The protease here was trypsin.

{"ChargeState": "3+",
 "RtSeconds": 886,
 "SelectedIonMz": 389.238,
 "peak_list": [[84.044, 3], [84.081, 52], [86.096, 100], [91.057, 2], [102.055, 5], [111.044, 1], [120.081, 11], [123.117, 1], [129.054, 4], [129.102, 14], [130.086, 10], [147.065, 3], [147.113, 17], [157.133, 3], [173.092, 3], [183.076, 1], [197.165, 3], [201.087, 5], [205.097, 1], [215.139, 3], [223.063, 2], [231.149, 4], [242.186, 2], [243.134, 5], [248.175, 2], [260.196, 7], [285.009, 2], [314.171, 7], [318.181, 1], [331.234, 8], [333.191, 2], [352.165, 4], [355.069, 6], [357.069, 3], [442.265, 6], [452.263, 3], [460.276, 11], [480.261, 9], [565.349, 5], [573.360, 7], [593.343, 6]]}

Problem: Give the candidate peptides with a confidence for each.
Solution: KFGFLLEALK (0.99)

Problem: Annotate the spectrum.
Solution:
- 84.044: immonium E-H2O
- 84.081: immonium K-NH3
- 86.096: immonium L/I
- 102.055: immonium E
- 120.081: immonium F
- 129.102: y1-H2O
- 130.086: y1-NH3
- 147.113: y1
- 173.092: EA-CO internal
- 183.076: EA-H2O internal
- 201.087: EA internal
- 205.097: FG internal
- 215.139: LE-CO internal
- 242.186: y2-H2O
- 243.134: LE internal
- 248.175: a2
- 260.196: y2
- 314.171: LEA internal
- 318.181: GFL internal
- 331.234: y3
- 333.191: b3
- 352.165: FGF internal
- 442.265: y4-H2O
- 452.263: a4
- 460.276: y4
- 480.261: b4
- 565.349: a5
- 573.360: y5
- 593.343: b5

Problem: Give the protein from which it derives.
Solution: Aspartate--tRNA(Asp/Asn) ligase (aspS, P56459, Helicobacter pylori), residues 505 to 514.

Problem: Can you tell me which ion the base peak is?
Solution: m/z 86.096 is labelled immonium L/I, which refers to the immonium ion of leucine or isoleucine.

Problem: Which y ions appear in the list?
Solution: y1, y2, y3, y4 and y5.

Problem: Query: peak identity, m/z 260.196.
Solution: m/z 260.196 is assigned as y2, that is, the last 2 residues (LK), charge 1+.